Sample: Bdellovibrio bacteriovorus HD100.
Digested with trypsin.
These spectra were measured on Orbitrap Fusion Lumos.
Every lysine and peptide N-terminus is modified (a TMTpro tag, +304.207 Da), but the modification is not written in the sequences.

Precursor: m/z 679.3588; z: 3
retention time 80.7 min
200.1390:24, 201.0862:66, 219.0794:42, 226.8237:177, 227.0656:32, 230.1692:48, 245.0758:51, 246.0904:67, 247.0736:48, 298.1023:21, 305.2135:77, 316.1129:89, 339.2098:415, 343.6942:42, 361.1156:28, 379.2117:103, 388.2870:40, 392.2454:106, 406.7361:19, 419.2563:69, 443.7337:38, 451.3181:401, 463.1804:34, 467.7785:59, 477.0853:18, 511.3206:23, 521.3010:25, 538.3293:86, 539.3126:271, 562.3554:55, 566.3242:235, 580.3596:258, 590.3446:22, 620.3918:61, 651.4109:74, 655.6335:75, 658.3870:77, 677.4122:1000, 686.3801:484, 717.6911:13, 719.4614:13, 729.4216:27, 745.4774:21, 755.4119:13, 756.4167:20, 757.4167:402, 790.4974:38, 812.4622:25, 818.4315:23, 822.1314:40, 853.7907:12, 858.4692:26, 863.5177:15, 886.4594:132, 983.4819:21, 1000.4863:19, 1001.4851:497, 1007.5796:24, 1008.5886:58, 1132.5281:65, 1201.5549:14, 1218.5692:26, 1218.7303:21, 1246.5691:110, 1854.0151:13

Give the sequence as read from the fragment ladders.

The 3+ precursor ion, m/z 679.3588, has neutral mass 2035.055 Da.

With water plus a proton (19.018) as the starting point, the y ladder from the C-terminus reads:
y1 451.3181: +432.3003 = K(+304.21)
y2 580.3596: +129.0415 = E
y3 677.4122: +97.0526 = P
y4 790.4974: +113.0852 = L/I
Difference between MH+ and the last y ion: 1245.56 = an open gap

b series (read from the N-terminus; start 1.007, a proton):
b1 392.2454: +391.2381 = S with the terminal +304.21
b2 539.3126: +147.0672 = F
b3 686.3801: +147.0675 = F
b4 757.4167: +71.0366 = A
b5 886.4594: +129.0427 = E
b6 1001.4851: +115.0257 = D
b7 1132.5281: +131.0430 = M
b8 1246.5691: +114.0410 = N

The peptide that matches is SFFAEDMNLPEK, with a calculated mass of 2035.058 Da. The masses do not tell L from I, so that choice is not read from the ladders.

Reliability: 99%
Fragment ions: 201.0862 is int. AE, 219.0794 is int. DM-CO, 227.0656 is int. ED-H2O, 245.0758 is int. ED, 246.0904 is int. MN, 247.0736 is int. DM, 298.1023 is int. AED-H2O, 305.2135 is intact tag, 316.1129 is int. AED, 339.2098 is y3++, 361.1156 is int. DMN, 392.2454 is b1, 451.3181 is y1, 463.1804 is int. FAED, 511.3206 is a2, 521.3010 is b2-H2O, 539.3126 is b2, 562.3554 is y2-H2O, 580.3596 is y2, 658.3870 is a3, 677.4122 is y3, 686.3801 is b3, 729.4216 is a4, 757.4167 is b4, 790.4974 is y4, 858.4692 is a5, 886.4594 is b5, 983.4819 is b6-H2O, 1001.4851 is b6, 1132.5281 is b7, 1218.5692 is a8, 1246.5691 is b8